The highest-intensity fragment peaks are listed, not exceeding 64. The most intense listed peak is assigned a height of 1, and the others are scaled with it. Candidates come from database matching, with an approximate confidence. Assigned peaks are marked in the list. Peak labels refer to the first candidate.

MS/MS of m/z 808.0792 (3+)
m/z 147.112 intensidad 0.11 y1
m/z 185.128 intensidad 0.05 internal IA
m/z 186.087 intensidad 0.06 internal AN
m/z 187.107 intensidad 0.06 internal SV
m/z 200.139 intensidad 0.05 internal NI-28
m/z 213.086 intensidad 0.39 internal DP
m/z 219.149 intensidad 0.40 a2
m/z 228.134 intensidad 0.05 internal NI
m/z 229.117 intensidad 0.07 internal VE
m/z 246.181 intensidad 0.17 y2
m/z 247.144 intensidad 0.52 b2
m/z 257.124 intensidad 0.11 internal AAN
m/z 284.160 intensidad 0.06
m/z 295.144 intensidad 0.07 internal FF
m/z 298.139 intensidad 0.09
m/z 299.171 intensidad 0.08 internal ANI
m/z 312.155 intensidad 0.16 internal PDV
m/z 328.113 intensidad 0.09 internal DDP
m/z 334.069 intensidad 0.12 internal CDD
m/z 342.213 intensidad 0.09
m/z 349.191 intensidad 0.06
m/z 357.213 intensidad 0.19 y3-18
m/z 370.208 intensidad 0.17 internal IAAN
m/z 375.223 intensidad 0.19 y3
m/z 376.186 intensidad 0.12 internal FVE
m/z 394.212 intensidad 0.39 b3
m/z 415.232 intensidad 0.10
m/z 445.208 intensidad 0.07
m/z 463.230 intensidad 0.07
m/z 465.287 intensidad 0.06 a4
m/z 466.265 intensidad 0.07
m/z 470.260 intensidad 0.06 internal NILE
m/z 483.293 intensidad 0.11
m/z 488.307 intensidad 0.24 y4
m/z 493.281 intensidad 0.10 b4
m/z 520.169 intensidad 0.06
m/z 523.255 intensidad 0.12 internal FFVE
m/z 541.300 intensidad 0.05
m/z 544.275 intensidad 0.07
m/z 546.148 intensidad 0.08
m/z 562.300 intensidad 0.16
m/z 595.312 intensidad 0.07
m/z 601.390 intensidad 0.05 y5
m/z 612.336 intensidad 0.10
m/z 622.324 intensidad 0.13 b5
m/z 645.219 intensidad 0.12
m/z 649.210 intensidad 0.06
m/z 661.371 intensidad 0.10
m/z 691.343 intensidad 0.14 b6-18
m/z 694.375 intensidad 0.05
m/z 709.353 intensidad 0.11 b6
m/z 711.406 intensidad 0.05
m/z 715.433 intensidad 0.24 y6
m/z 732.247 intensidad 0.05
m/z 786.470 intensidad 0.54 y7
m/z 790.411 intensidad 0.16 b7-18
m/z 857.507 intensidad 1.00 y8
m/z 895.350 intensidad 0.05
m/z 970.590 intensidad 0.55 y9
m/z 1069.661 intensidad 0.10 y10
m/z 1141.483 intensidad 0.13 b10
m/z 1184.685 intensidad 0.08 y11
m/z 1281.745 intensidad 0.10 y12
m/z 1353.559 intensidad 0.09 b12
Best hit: VFFVESVCDDPDVIAANILEVK
Conf.: 99%
Mass error: +0.8 ppm; Share of listed intensity explained: 81%; Bond coverage: 17 of 21; From protein: 6-phosphofructo-2-kinase/fructose-2,6-bisphosphatase 2 (Pfkfb2, Q9JJH5); Location: 154-175; Taxon: Rattus norvegicus

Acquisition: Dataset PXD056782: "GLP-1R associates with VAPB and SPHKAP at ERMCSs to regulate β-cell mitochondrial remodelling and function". Sample species: Rattus norvegicus. Sample details: material: beta cell line (insulinoma cells); extract: anti-FLAG co-immunoprecipitate, on-bead tryptic digest. The digesting enzyme was trypsin. MS instrument: Q Exactive | fragmentation: HCD.